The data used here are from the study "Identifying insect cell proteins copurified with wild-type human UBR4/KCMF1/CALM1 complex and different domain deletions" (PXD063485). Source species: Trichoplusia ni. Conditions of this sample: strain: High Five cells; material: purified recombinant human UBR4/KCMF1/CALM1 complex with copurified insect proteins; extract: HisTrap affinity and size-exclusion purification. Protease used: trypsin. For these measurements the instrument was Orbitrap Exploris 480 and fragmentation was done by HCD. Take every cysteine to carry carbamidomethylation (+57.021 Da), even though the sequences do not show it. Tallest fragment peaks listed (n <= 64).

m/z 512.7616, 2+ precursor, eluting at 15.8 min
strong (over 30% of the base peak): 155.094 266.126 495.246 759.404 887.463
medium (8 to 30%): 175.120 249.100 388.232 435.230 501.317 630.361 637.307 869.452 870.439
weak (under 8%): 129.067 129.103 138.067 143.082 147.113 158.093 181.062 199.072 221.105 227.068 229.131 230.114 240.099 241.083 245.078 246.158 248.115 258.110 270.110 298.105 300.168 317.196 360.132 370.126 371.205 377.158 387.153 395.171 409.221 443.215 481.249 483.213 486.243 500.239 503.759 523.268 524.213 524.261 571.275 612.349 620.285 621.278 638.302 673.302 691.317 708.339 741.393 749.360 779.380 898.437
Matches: {"HQEELAAAR": 0.99}
Formula: C42H69N15O15
Theoretical neutral mass: 1023.5098 Da
Precursor mass error: -1.1 ppm
Share of listed intensity explained: 73%
Cleavages seen: 8 of 8
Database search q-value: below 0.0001
Species: Trichoplusia ni
Order not shown by the fragments: none
Peak assignments: int AA 143.082, y1-17 158.093, y1 175.120, y2-17 229.131, int QE-28 230.114, int QE-18 240.099, y2 246.158, b2-18 248.115, b2-17 249.100, int QE 258.110, b2 266.126, y3-17 300.168, y3 317.196, y4-17 371.205, b3-18 377.158, int QEE 387.153, y4 388.232, b3 395.171, y8-18(2+) 435.230, int EELA 443.215, int QEEL 500.239, y5 501.317, parent-18(2+) 503.759, b4 524.213, y6-18 612.349, y6 630.361, b6 708.339, y7-18 741.393, y7 759.404, b7 779.380, y8-18 869.452, y8-17 870.439, y8 887.463